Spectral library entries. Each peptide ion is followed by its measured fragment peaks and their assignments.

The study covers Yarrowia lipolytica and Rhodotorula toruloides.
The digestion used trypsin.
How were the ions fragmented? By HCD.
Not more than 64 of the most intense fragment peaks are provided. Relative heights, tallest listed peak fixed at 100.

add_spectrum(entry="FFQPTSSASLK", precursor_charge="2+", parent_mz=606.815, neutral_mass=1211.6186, data=[
    (110.071,1.1),
    (120.080,22.1,"F immonium"),
    (129.102,5.4,"y1-H2O"),
    (130.086,2.5,"y1-NH3"),
    (147.112,6.9,"y1"),
    (155.082,1.2),
    (157.134,1.2),
    (165.103,1.0),
    (172.108,2.8),
    (175.120,1.1),
    (178.320,2.7),
    (182.092,2.5),
    (183.075,1.1),
    (200.103,9.9),
    (233.164,1.5),
    (267.149,22.7,"a2"),
    (267.181,1.5),
    (276.134,5.1),
    (276.170,3.8),
    (285.193,2.3),
    (294.181,27.2),
    (295.144,10.9,"b2"),
    (295.177,4.7),
    (296.161,2.7),
    (312.171,1.7),
    (313.187,26.7),
    (347.229,2.0,"y3"),
    (395.720,1.9,"y8^2"),
    (407.266,13.8),
    (414.250,1.7),
    (415.234,2.0),
    (423.203,5.3,"b3"),
    (432.261,4.0),
    (442.243,5.4),
    (450.743,17.0,"y9-H2O^2"),
    (451.239,1.1,"y9-NH3^2"),
    (460.257,13.9),
    (478.302,3.2),
    (505.298,3.2,"y5"),
    (507.272,1.6),
    (570.344,4.1),
    (571.331,1.6),
    (588.255,2.3),
    (588.351,53.6),
    (589.335,100.0),
    (592.328,3.4,"y6"),
    (693.377,4.9,"y7"),
    (772.417,3.1,"y8-H2O"),
    (790.304,1.4),
    (790.431,71.6,"y8"),
    (900.478,1.7,"y9-H2O"),
    (901.464,10.2,"y9-NH3"),
    (918.490,8.7,"y9")
])
Chance of being right: 0.99

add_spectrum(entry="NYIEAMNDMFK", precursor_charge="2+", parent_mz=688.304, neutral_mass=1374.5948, data=[
    (110.071,11.9),
    (120.080,34.9,"F immonium"),
    (136.075,25.9,"Y immonium"),
    (147.112,7.3,"y1"),
    (173.128,6.3),
    (178.310,18.8),
    (178.330,16.2),
    (185.129,7.0),
    (185.164,6.7),
    (207.113,16.8),
    (217.134,7.0),
    (233.092,6.2),
    (235.108,21.4),
    (250.119,93.2,"a2"),
    (276.102,11.2),
    (278.115,43.0,"b2"),
    (288.139,10.7),
    (294.183,7.6,"y2"),
    (330.181,24.7),
    (358.762,6.6),
    (376.170,6.2),
    (387.207,7.1),
    (389.186,21.0),
    (391.197,26.0,"b3"),
    (482.302,6.2),
    (514.298,20.3),
    (549.809,11.3),
    (620.866,6.5),
    (633.997,8.9),
    (638.342,12.3),
    (639.999,8.0),
    (642.395,6.7),
    (654.290,11.1,"y5"),
    (658.002,7.2),
    (658.336,18.0),
    (670.359,8.5),
    (678.864,6.5),
    (681.685,12.7),
    (682.012,14.5),
    (684.874,15.3),
    (748.764,7.3),
    (758.403,18.3),
    (785.334,20.3,"y6"),
    (786.921,87.4),
    (787.410,13.5),
    (805.444,9.2),
    (821.371,8.8),
    (822.440,99.9),
    (856.372,40.3,"y7"),
    (857.959,100.0),
    (875.428,15.2),
    (914.501,27.5),
    (958.021,23.4),
    (961.550,18.8),
    (967.412,11.0,"y8-H2O"),
    (975.456,8.1),
    (985.414,90.3,"y8"),
    (985.606,9.4),
    (986.576,56.7),
    (988.508,14.9),
    (1087.576,9.2),
    (1098.507,91.5,"y9"),
    (1099.644,9.4),
    (1271.546,13.0)
])
Chance of being right: 0.99

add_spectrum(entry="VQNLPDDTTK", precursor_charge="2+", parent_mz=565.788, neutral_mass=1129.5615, data=[
    (110.071,42.7),
    (117.101,14.3),
    (120.080,6.4),
    (129.101,25.7,"y1-H2O"),
    (130.086,16.9,"y1-NH3"),
    (147.112,43.6,"y1"),
    (175.118,6.5),
    (178.317,11.3),
    (200.139,7.7,"a2"),
    (209.139,54.7),
    (211.107,17.6,"b2-NH3"),
    (218.149,10.3),
    (228.133,44.5,"b2"),
    (237.134,49.6),
    (246.181,15.1),
    (253.130,6.6),
    (289.186,14.7),
    (318.687,6.4),
    (342.177,27.9,"b3"),
    (350.218,6.4),
    (359.704,10.9),
    (360.205,17.3),
    (368.709,15.4),
    (369.211,18.7),
    (419.743,7.1),
    (428.748,19.7),
    (433.240,6.8),
    (433.739,24.1),
    (442.241,7.8),
    (442.744,29.4),
    (464.237,6.4,"y4"),
    (478.282,14.4),
    (492.278,18.4),
    (495.300,8.1),
    (507.248,14.1,"y9-H2O^2"),
    (507.658,7.0),
    (517.256,20.4),
    (556.326,13.7),
    (556.752,31.6),
    (557.261,14.0),
    (627.284,6.5),
    (631.299,13.1),
    (635.365,8.3),
    (636.366,10.9),
    (676.315,100.0,"y6"),
    (737.408,7.4),
    (780.388,17.1),
    (789.399,18.9,"y7"),
    (794.366,13.1),
    (843.365,19.8),
    (851.386,7.2),
    (856.486,9.0),
    (883.479,6.4),
    (884.481,32.4),
    (886.410,12.7,"y8-NH3"),
    (895.416,90.0),
    (903.442,88.0,"y8"),
    (914.396,8.4),
    (955.555,19.3),
    (983.550,29.1),
    (985.434,12.0),
    (994.485,31.6),
    (1014.470,11.2,"y9-NH3"),
    (1059.470,20.4)
])
Chance of being right: 0.99

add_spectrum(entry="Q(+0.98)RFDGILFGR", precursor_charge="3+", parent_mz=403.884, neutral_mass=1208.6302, data=[
    (115.086,1.3),
    (116.070,1.5),
    (120.080,22.3,"F immonium"),
    (129.101,1.2),
    (132.618,1.4),
    (143.118,2.3),
    (158.092,5.8,"y1-NH3"),
    (168.603,1.7),
    (175.118,16.8,"y1"),
    (177.424,1.7),
    (178.317,8.5),
    (215.114,8.0,"y2-NH3"),
    (228.929,3.1),
    (230.926,2.6),
    (232.140,25.1,"y2"),
    (233.164,8.1,"int LF-CO"),
    (242.617,1.7),
    (246.649,9.1,"y4^2"),
    (261.159,3.2,"int LF"),
    (262.971,1.6),
    (268.143,2.1,"b2-H2O"),
    (269.124,2.3,"b2-NH3"),
    (272.175,2.0),
    (286.151,2.4,"b2"),
    (307.931,3.2),
    (323.908,13.5),
    (323.944,3.1),
    (325.903,45.5),
    (325.944,5.2),
    (328.876,1.8),
    (336.679,2.7),
    (341.919,3.1),
    (343.861,11.2),
    (343.913,8.2),
    (345.682,9.3),
    (361.813,2.2),
    (362.181,5.4,"y3-NH3"),
    (379.208,100.0,"y3"),
    (385.906,3.5),
    (421.833,2.1),
    (457.255,3.3),
    (475.266,4.1,"y4-NH3"),
    (476.224,2.5,"int RFDG"),
    (492.293,78.3,"y4"),
    (507.297,1.9),
    (530.235,5.4,"b4-H2O"),
    (548.246,21.2,"b4"),
    (560.318,2.9),
    (572.472,1.7),
    (577.275,2.5,"a5"),
    (587.258,4.7,"b5-H2O"),
    (605.267,92.5,"b5"),
    (672.337,3.1),
    (690.356,35.2,"a6"),
    (691.370,2.2),
    (700.342,3.4,"b6-H2O"),
    (718.352,55.9,"b6"),
    (803.443,3.8,"a7"),
    (831.436,5.4,"b7")
])
Chance of being right: 0.99